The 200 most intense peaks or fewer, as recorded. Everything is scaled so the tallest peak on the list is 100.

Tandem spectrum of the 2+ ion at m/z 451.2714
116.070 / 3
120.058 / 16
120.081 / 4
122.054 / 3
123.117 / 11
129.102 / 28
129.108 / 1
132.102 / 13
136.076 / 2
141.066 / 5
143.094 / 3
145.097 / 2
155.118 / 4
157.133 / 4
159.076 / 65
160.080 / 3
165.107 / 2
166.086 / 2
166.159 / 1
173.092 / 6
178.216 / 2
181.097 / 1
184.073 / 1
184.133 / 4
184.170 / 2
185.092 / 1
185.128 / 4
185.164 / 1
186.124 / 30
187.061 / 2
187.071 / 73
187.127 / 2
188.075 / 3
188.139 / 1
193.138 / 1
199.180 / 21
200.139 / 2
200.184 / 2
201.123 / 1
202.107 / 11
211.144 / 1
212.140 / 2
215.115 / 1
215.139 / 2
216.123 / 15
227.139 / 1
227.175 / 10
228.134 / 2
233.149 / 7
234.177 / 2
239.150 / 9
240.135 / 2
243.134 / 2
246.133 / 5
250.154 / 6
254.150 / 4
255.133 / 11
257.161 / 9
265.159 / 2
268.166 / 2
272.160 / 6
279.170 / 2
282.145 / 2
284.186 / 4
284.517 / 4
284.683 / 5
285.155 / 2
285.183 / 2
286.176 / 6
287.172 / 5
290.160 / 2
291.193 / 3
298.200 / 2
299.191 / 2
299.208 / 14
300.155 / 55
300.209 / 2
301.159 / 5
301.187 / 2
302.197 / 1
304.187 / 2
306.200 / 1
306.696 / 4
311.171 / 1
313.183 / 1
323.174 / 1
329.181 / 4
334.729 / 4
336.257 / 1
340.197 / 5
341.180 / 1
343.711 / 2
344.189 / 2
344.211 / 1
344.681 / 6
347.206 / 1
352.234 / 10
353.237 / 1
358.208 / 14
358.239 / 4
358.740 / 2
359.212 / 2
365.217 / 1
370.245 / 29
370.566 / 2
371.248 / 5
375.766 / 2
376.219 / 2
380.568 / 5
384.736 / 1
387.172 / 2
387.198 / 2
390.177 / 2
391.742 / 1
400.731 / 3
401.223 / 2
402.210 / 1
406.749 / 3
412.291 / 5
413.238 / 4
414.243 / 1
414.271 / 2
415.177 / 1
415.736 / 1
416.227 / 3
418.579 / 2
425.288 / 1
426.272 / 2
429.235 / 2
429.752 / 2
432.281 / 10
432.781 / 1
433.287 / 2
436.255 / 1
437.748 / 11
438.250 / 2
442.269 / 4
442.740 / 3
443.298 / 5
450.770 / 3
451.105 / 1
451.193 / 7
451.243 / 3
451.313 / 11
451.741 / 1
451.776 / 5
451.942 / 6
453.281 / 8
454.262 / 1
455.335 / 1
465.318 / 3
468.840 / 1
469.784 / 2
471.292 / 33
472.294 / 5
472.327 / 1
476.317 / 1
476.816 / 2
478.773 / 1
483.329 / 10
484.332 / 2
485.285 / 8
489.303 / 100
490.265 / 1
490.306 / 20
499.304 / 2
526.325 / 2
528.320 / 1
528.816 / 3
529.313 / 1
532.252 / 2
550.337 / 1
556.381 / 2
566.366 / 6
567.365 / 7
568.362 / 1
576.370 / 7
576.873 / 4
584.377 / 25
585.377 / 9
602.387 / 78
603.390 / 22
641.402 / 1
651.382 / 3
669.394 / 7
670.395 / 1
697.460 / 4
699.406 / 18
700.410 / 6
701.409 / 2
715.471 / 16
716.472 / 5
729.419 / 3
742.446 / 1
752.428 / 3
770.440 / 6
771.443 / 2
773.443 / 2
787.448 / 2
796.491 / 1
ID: DALLGKATI, probability 99%
Calculated monoisotopic mass: 900.5280 Da; Error: +0.2 ppm; Share of listed intensity explained: 62%; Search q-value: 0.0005; Protein: NEDD4-like E3 ubiquitin-protein ligase WWP1 (WWP1, Q9H0M0); Precursor neutral mass: 900.528 Da
What each peak is: 132.102: y1, 145.097: int(AT-CO), 157.133: int(AL-CO), 159.076: a2, 160.080: a2 isotope, 173.092: int(AT), 185.128: int(AL), 186.124: int(GK), 187.071: b2, 187.127: int(GK) isotope, 188.075: b2 isotope, 199.180: int(LL-CO), 200.139: int(KA), 200.184: int(LL-CO) isotope, 215.139: y2-H2O, 227.175: int(LL), 233.149: y2, 257.161: int(GKA), 272.160: a3, 282.145: b3-H2O, 286.176: y3-H2O, 299.208: int(LGK), 300.155: b3, 300.209: int(LGK) isotope, 301.159: b3 isotope, 301.187: int(KAT), 304.187: y3, 358.208: int(GKAT), 358.239: y7^2, 358.740: y7^2 isotope, 359.212: int(GKAT) isotope, 370.245: int(LGKA), 371.248: int(LGKA) isotope, 412.291: int(LLGK), 413.238: b4, 414.243: b4 isotope, 414.271: y4-H2O, 432.281: y4, 433.287: y4 isotope, 442.269: precursor-H2O^2, 471.292: y5-H2O, 472.294: y5-H2O isotope, 489.303: y5, 490.306: y5 isotope, 584.377: y6-H2O, 585.377: y6-H2O isotope, 602.387: y6, 603.390: y6 isotope, 641.402: a7, 651.382: b7-H2O, 669.394: b7, 670.395: b7 isotope, 697.460: y7-H2O, 715.471: y7, 716.472: y7 isotope, 742.446: a8, 752.428: b8-H2O, 770.440: b8, 771.443: b8 isotope

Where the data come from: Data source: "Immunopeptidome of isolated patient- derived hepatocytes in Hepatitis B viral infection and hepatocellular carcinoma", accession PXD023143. Sample source (organism): Homo sapiens. Experimental condition: extract: HLA-I bound peptides (immunoprecipitation). Note that the peptides were measured with no protease digestion. Instrument = Orbitrap Fusion Lumos; fragmentation = HCD.